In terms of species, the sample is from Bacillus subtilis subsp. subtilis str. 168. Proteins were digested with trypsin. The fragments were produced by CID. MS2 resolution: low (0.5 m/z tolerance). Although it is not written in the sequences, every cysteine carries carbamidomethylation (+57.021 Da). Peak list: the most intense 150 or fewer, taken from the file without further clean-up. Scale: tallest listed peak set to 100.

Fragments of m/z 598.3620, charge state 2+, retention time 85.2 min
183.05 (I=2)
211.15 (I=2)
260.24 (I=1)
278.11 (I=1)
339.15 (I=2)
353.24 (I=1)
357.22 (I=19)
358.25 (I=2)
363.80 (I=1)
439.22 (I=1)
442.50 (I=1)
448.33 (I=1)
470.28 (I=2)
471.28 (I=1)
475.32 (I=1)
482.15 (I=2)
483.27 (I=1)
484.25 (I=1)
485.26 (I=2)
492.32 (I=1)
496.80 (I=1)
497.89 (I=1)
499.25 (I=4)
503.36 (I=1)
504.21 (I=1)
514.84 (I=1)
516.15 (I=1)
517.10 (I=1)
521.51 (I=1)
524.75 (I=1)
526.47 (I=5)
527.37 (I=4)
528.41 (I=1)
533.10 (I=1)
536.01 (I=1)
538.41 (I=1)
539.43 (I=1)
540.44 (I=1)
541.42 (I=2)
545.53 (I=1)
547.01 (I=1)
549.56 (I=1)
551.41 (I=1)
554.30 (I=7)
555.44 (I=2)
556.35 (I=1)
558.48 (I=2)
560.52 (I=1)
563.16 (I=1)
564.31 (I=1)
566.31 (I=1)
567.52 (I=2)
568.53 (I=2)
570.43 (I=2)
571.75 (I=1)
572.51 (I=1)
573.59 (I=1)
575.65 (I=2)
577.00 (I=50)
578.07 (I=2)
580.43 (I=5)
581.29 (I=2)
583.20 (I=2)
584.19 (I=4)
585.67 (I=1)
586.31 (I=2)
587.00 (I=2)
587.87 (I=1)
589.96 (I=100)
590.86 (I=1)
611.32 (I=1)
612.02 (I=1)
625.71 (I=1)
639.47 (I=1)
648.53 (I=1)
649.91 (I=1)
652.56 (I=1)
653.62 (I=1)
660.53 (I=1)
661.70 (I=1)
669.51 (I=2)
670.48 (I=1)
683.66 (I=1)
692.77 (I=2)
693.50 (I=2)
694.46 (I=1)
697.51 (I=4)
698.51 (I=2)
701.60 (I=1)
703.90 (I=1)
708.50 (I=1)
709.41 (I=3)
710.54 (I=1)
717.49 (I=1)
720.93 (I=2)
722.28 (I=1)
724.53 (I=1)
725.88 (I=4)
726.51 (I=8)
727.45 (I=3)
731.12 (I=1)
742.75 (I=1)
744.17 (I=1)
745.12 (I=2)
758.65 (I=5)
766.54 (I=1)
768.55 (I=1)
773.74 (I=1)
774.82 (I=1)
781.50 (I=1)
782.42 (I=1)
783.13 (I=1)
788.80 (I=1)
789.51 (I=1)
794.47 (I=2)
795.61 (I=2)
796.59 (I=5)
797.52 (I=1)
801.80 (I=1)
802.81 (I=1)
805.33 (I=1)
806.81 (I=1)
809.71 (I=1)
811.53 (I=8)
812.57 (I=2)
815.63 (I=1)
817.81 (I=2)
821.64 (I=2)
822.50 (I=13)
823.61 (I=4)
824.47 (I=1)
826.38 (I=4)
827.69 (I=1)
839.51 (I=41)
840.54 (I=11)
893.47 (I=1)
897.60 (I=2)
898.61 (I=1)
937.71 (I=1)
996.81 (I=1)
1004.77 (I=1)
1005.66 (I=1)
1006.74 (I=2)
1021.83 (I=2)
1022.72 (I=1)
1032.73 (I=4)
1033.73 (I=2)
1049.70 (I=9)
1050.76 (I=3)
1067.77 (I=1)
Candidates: {"(carb)-RVAEGLGLPIK": 0.85}
Formula: C53H94N16O15 | Error: +0.8 ppm | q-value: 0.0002 | From protein: Vegetative catalase (katA, P26901) | Position in protein: 470-480 | Neutral mass: 1194.709 Da | Residues whose order the peaks leave open: R1-V2, G5-L6, P9-I10
Assignments:
357.22  y3
358.25  y3 M+1
499.25  b4
669.51  b6
670.48  b6 M+1
697.51  y7
698.51  y7 M+1
709.41  b7-NH3
710.54  b7-NH3 M+1
726.51  b7
727.45  b7 M+1
811.53  a8
822.50  b8-NH3
823.61  b8-NH3 M+1
826.38  y8
839.51  b8
840.54  b8 M+1
897.60  y9
898.61  y9 M+1
1032.73  b10-NH3
1033.73  b10-NH3 M+1
1049.70  b10
1050.76  b10 M+1